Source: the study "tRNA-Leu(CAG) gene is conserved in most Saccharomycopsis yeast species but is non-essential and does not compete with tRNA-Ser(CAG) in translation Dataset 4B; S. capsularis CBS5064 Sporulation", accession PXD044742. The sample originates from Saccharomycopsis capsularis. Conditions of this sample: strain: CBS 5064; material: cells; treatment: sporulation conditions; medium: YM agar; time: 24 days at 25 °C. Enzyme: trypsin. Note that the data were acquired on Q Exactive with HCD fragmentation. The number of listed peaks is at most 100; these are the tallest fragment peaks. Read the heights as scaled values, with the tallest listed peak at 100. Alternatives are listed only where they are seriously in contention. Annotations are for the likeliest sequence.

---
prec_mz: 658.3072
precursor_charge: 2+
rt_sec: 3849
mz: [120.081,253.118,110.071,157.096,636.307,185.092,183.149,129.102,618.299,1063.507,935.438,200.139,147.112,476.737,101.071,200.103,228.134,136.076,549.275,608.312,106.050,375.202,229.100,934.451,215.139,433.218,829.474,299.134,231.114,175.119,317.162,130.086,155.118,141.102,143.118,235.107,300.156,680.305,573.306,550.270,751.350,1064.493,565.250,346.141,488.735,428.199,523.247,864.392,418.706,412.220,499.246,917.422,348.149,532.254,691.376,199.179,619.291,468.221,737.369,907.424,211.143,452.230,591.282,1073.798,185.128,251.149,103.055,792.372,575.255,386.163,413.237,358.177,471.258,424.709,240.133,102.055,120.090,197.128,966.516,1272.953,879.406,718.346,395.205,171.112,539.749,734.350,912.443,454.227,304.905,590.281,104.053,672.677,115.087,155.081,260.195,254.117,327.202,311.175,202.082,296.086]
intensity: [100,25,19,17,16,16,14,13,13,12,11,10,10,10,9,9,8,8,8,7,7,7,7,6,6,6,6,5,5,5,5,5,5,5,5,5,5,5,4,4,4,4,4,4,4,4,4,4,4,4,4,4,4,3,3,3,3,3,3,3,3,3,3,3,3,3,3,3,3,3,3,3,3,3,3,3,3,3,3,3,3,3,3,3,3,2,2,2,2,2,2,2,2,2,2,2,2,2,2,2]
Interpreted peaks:
mz,ion
101.071,Imm-Q
104.053,Imm-M
106.050,y1
110.071,Imm-H
120.081,Imm-F
157.096,a2
185.092,b2
200.103,internal AQ
200.139,internal NL-CO
202.082,internal SN
228.134,internal NL
229.100,internal PM
235.107,y2-H2O
251.149,internal LH
253.118,y2
254.117,b3-H2O
299.134,internal PSN
358.177,b7-H2O²⁺
386.163,b4
412.220,internal PSNL
468.221,b9²⁺
471.258,a5
499.246,b5
523.247,b10-H2O²⁺
532.254,b10²⁺
549.275,internal PSNLH
565.250,y5-H2O
608.312,a6
618.299,b6-H2O
619.291,b6-NH3
636.307,b6
680.305,y6
864.392,b8
912.443,y8-H2O
917.422,b9-H2O
935.438,b9
1063.507,b10
Likeliest peptide: SPSNLHPMAQFS (0.99)
Formula: C57H86N16O18S
Calculated mass: 1314.6027 Da
Bonds covered: 8 of 11
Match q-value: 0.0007
Protein match: Citrate synthase (DASC09_048470, A0AAV5QSZ0)
Location: 162-173
Neutral mass: 1314.600 Da
Order not shown by the fragments: S1-P2, S3-N4, P7-M8